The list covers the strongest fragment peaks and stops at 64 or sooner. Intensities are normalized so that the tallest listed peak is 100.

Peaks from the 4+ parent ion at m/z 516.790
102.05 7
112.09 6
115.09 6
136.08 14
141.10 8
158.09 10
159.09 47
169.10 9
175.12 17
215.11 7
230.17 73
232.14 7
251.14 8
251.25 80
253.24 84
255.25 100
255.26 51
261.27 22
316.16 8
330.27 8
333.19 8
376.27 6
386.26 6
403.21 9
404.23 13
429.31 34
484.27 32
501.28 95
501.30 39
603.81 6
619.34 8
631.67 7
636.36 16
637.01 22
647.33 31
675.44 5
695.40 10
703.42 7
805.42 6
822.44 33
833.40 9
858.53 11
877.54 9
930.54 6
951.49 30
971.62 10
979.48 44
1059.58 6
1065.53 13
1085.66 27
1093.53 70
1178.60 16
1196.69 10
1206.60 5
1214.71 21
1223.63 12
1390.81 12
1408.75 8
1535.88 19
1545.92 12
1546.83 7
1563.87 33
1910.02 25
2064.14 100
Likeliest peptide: (tmt)-RDYWENLK(tmt)PATGR [very high, 99%]
Calculated mass: 2063.1318 Da | Explained intensity: 58% | Bond coverage: 10 of 12 | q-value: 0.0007 | Neutral mass: 2063.131 Da | Order not fixed by the main ion series: R1-D2, Y3-W4
Peaks accounted for:
- imm(E), 102.05
- imm(R-NH3), 112.09
- imm(Y), 136.08
- int PA-CO, 141.10
- y1-NH3, 158.09
- imm(W), 159.09
- int PA, 169.10
- y1, 175.12
- y2-NH3, 215.11
- whole tag, 230.17
- y2, 232.14
- y5^2, 251.14
- y3-NH3, 316.16
- y3, 333.19
- y4, 404.23
- b2-NH3, 484.27
- y5, 501.28
- b2, 501.30
- b7^2, 603.81
- a3, 636.36
- b3-NH3, 647.33
- y6, 858.53
- a5, 951.49
- y7, 971.62
- b5, 979.48
- a6, 1065.53
- y8, 1085.66
- b6, 1093.53
- y9-H2O, 1196.69
- b7, 1206.60
- y9, 1214.71
- a8, 1535.88
- b8-NH3, 1546.83
- b8, 1563.87
- parent, 2064.14

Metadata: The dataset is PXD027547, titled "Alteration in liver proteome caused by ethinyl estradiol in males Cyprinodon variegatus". The sample originates from Cyprinodon variegatus. Sample conditions: run type: fraction series; material: liver; sex: male; TMT mix: 5 ethinyl estradiol 100 ng/L pools and 5 solvent control (DMSO) pools; time: 7 days exposure. Digestion of the proteins employed trypsin. Instrument = LTQ Orbitrap Elite.